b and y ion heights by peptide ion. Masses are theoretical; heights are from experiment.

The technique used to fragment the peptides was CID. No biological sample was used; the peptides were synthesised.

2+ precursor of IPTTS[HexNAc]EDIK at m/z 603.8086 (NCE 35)
BEGIN PEAKS
211.144 ; intensité 0.06 <b2>
260.197 ; intensité 0.66 <y2>
312.192 ; intensité 0.03 <b3>
375.224 ; intensité 0.02 <y3>
397.693 ; intensité 0.01 <y5^2+>
413.239 ; intensité 0.02 <b4>
498.740 ; intensité 0.01 <y7^2+>
504.266 ; intensité 0.03 <y4>
547.267 ; intensité 1.00 <y8^2+>
703.351 ; intensité 0.01 <b5>
794.378 ; intensité 0.13 <y5>
832.393 ; intensité 0.02 <b6>
895.425 ; intensité 0.09 <y6>
947.420 ; intensité 0.93 <b7>
996.473 ; intensité 0.27 <y7>
1060.505 ; intensité 0.02 <b8>
1093.526 ; intensité 0.11 <y8>
END PEAKS

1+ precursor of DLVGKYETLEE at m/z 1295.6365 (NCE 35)
BEGIN PEAKS
385.208 ; intensité 0.02 <b4>
491.235 ; intensité 0.01 <y4>
513.303 ; intensité 0.09 <b5>
620.277 ; intensité 0.02 <y5>
676.366 ; intensité 0.33 <b6>
783.341 ; intensité 0.05 <y6>
805.409 ; intensité 0.43 <b7>
906.457 ; intensité 0.25 <b8>
911.436 ; intensité 0.10 <y7>
968.457 ; intensité 0.43 <y8>
1019.541 ; intensité 1.00 <b9>
1067.526 ; intensité 0.19 <y9>
1148.583 ; intensité 1.00 <b10>
1180.610 ; intensité 0.47 <y10>
END PEAKS

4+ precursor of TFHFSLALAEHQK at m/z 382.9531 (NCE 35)
BEGIN PEAKS
206.619 ; intensité 0.04 <y3^2+>
242.470 ; intensité 0.02 <y6^3+>
249.123 ; intensité 0.02 <b2>
266.149 ; intensité 0.04 <y7^3+>
267.129 ; intensité 0.02 <b4^2+>
275.171 ; intensité 0.02 <y2>
303.843 ; intensité 0.05 <y8^3+>
306.659 ; intensité 0.11 <y5^2+>
310.645 ; intensité 0.05 <b5^2+>
332.854 ; intensité 0.01 <y9^3+>
363.201 ; intensité 0.31 <y6^2+>
367.187 ; intensité 0.04 <b6^2+>
398.719 ; intensité 0.44 <y7^2+>
402.706 ; intensité 0.01 <b7^2+>
412.230 ; intensité 0.04 <y3>
418.880 ; intensité 0.02 <b11^3+>
427.563 ; intensité 0.21 <y11^3+>
455.261 ; intensité 0.17 <y8^2+>
459.248 ; intensité 0.03 <b8^2+>
476.586 ; intensité 1.00 <y12^3+>
494.766 ; intensité 0.01 <b9^2+>
498.777 ; intensité 0.11 <y9^2+>
541.273 ; intensité 0.05 <y4>
572.311 ; intensité 0.07 <y10^2+>
612.310 ; intensité 0.10 <y5>
620.283 ; intensité 0.03 <b5>
725.394 ; intensité 0.02 <y6>
733.367 ; intensité 0.02 <b6>
804.404 ; intensité 0.02 <b7>
END PEAKS

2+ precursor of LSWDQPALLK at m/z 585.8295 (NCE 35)
BEGIN PEAKS
201.123 ; intensité 0.07 <b2>
260.197 ; intensité 0.11 <y2>
373.281 ; intensité 0.06 <y3>
387.203 ; intensité 0.02 <b3>
444.318 ; intensité 0.02 <y4>
485.771 ; intensité 1.00 <y8^2+>
502.230 ; intensité 0.17 <b4>
529.287 ; intensité 0.15 <y9^2+>
541.371 ; intensité 0.44 <y5>
630.288 ; intensité 0.14 <b5>
669.429 ; intensité 0.24 <y6>
784.456 ; intensité 0.37 <y7>
798.378 ; intensité 0.04 <b7>
911.462 ; intensité 0.11 <b8>
970.536 ; intensité 0.42 <y8>
1024.546 ; intensité 0.10 <b9>
1057.568 ; intensité 0.09 <y9>
END PEAKS

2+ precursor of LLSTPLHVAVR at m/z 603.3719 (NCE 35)
BEGIN PEAKS
227.175 ; intensité 0.10 <b2>
274.187 ; intensité 0.01 <y2>
291.180 ; intensité 0.04 <y5^2+>
314.207 ; intensité 0.02 <b3>
345.224 ; intensité 0.09 <y3>
347.722 ; intensité 0.02 <y6^2+>
396.248 ; intensité 0.29 <y7^2+>
415.255 ; intensité 0.02 <b4>
444.293 ; intensité 0.09 <y4>
446.772 ; intensité 0.17 <y8^2+>
490.288 ; intensité 0.46 <y9^2+>
546.830 ; intensité 0.16 <y10^2+>
581.352 ; intensité 0.18 <y5>
694.436 ; intensité 0.05 <y6>
762.451 ; intensité 0.03 <b7>
791.489 ; intensité 1.00 <y7>
861.519 ; intensité 0.05 <b8>
892.536 ; intensité 0.10 <y8>
932.556 ; intensité 0.02 <b9>
979.568 ; intensité 0.45 <y9>
1031.625 ; intensité 0.05 <b10>
END PEAKS

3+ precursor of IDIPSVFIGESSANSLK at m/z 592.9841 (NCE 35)
BEGIN PEAKS
229.118 ; intensité 0.09 <b2>
310.174 ; intensité 0.02 <y6^2+>
342.202 ; intensité 0.17 <b3>
347.229 ; intensité 0.02 <y3>
418.211 ; intensité 0.02 <y8^2+>
439.255 ; intensité 0.02 <b4>
446.722 ; intensité 0.09 <y9^2+>
461.272 ; intensité 0.05 <y4>
503.264 ; intensité 0.07 <y10^2+>
532.309 ; intensité 0.08 <y5>
576.798 ; intensité 0.18 <y11^2+>
619.341 ; intensité 0.08 <y6>
625.356 ; intensité 0.14 <b6>
626.333 ; intensité 0.06 <y12^2+>
669.849 ; intensité 0.02 <y13^2+>
706.373 ; intensité 0.11 <y7>
718.375 ; intensité 1.00 <y14^2+>
772.424 ; intensité 0.20 <b7>
774.917 ; intensité 0.46 <y15^2+>
832.430 ; intensité 0.10 <y16^2+>
835.416 ; intensité 0.07 <y8>
885.508 ; intensité 0.07 <b8>
892.437 ; intensité 0.17 <y9>
942.529 ; intensité 0.03 <b9>
1005.521 ; intensité 0.01 <y10>
1071.572 ; intensité 0.02 <b10>
END PEAKS

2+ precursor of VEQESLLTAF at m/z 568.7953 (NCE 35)
BEGIN PEAKS
166.086 ; intensité 0.12 <y1>
229.118 ; intensité 0.02 <b2>
237.123 ; intensité 0.13 <y2>
338.171 ; intensité 0.25 <y3>
357.177 ; intensité 0.03 <b3>
451.255 ; intensité 1.00 <y4>
486.219 ; intensité 0.38 <b4>
651.371 ; intensité 0.06 <y6>
686.336 ; intensité 0.80 <b6>
780.414 ; intensité 0.03 <y7>
799.420 ; intensité 0.42 <b7>
900.467 ; intensité 0.16 <b8>
908.472 ; intensité 0.01 <y8>
971.504 ; intensité 0.35 <b9>
END PEAKS

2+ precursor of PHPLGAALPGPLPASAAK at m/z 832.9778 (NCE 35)
BEGIN PEAKS
235.119 ; intensité 0.04 <b2>
445.256 ; intensité 0.02 <b4>
502.277 ; intensité 0.02 <b5>
544.309 ; intensité 0.08 <y6>
573.314 ; intensité 0.07 <b6>
644.352 ; intensité 0.11 <b7>
645.372 ; intensité 0.03 <b14^2+>
715.922 ; intensité 0.39 <y16^2+>
724.406 ; intensité 0.02 <b16^2+>
754.446 ; intensité 0.02 <y8>
757.436 ; intensité 0.68 <b8>
759.925 ; intensité 0.05 <b17^2+>
784.451 ; intensité 0.06 <y17^2+>
811.467 ; intensité 0.04 <y9>
854.488 ; intensité 0.01 <b9>
908.520 ; intensité 1.00 <y10>
911.510 ; intensité 0.02 <b10>
1021.604 ; intensité 0.16 <y11>
1092.641 ; intensité 0.11 <y12>
1121.647 ; intensité 0.07 <b12>
1163.678 ; intensité 0.04 <y13>
1220.700 ; intensité 0.10 <y14>
1289.736 ; intensité 0.01 <b14>
1333.784 ; intensité 0.01 <y15>
1430.837 ; intensité 0.52 <y16>
1447.806 ; intensité 0.01 <b16>
END PEAKS

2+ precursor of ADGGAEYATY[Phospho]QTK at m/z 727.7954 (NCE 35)
BEGIN PEAKS
244.093 ; intensité 0.01 <b3>
248.160 ; intensité 0.02 <y2>
301.114 ; intensité 0.05 <b4>
372.151 ; intensité 0.07 <b5>
376.219 ; intensité 0.07 <y3>
477.702 ; intensité 0.05 <y7^2+>
501.194 ; intensité 0.18 <b6>
542.223 ; intensité 0.01 <y8^2+>
577.742 ; intensité 0.03 <y9^2+>
606.253 ; intensité 0.04 <y10^2+>
619.249 ; intensité 0.35 <y4>
634.763 ; intensité 0.27 <y11^2+>
664.257 ; intensité 0.36 <b7>
692.277 ; intensité 0.07 <y12^2+>
720.296 ; intensité 0.52 <y5>
735.294 ; intensité 0.03 <b8>
791.333 ; intensité 0.97 <y6>
836.342 ; intensité 0.09 <b9>
954.397 ; intensité 1.00 <y7>
1079.372 ; intensité 0.07 <b10>
1083.439 ; intensité 0.35 <y8>
1154.477 ; intensité 0.08 <y9>
1207.430 ; intensité 0.05 <b11>
1211.498 ; intensité 0.04 <y10>
1268.520 ; intensité 0.02 <y11>
1308.478 ; intensité 0.06 <b12>
END PEAKS

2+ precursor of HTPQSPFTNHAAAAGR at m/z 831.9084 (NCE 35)
BEGIN PEAKS
239.114 ; intensité 0.02 <b2>
516.289 ; intensité 0.03 <y6>
600.299 ; intensité 0.05 <y12^2+>
653.348 ; intensité 0.03 <y7>
712.855 ; intensité 1.00 <y14^2+>
763.379 ; intensité 0.09 <y15^2+>
767.391 ; intensité 0.06 <y8>
795.378 ; intensité 0.03 <b7>
1112.560 ; intensité 0.17 <y11>
1199.592 ; intensité 0.09 <y12>
1424.703 ; intensité 0.31 <y14>
END PEAKS

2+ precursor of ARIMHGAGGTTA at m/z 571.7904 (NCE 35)
BEGIN PEAKS
191.103 ; intensité 0.05 <y2>
228.146 ; intensité 0.05 <b2>
292.150 ; intensité 0.01 <y3>
333.679 ; intensité 0.05 <b6^2+>
341.230 ; intensité 0.07 <b3>
369.197 ; intensité 0.15 <b7^2+>
397.708 ; intensité 0.16 <b8^2+>
401.679 ; intensité 0.01 <y9^2+>
406.193 ; intensité 0.11 <y5>
426.219 ; intensité 0.36 <b9^2+>
458.221 ; intensité 0.03 <y10^2+>
472.270 ; intensité 0.45 <b4>
477.230 ; intensité 0.88 <y6>
527.267 ; intensité 0.77 <b11^2+>
534.252 ; intensité 0.47 <y7>
536.272 ; intensité 0.28 <y11^2+>
609.329 ; intensité 1.00 <b5>
666.350 ; intensité 0.18 <b6>
671.311 ; intensité 0.32 <y8>
737.388 ; intensité 0.49 <b7>
794.409 ; intensité 0.22 <b8>
802.351 ; intensité 0.08 <y9>
851.430 ; intensité 0.18 <b9>
915.435 ; intensité 0.09 <y10>
952.478 ; intensité 0.14 <b10>
END PEAKS

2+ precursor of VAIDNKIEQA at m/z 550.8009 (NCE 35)
BEGIN PEAKS
171.113 ; intensité 0.05 <b2>
218.114 ; intensité 0.05 <y2>
284.197 ; intensité 0.04 <b3>
347.156 ; intensité 0.04 <y3>
399.224 ; intensité 0.05 <b4>
409.206 ; intensité 0.01 <y7^2+>
442.248 ; intensité 0.06 <b8^2+>
460.240 ; intensité 0.05 <y4>
465.748 ; intensité 0.34 <y8^2+>
501.267 ; intensité 0.04 <y9^2+>
506.277 ; intensité 1.00 <b9^2+>
513.267 ; intensité 0.05 <b5>
588.335 ; intensité 0.03 <y5>
641.362 ; intensité 0.05 <b6>
702.378 ; intensité 0.11 <y6>
754.446 ; intensité 0.13 <b7>
817.405 ; intensité 0.21 <y7>
883.488 ; intensité 0.22 <b8>
930.489 ; intensité 0.20 <y8>
1001.526 ; intensité 0.03 <y9>
END PEAKS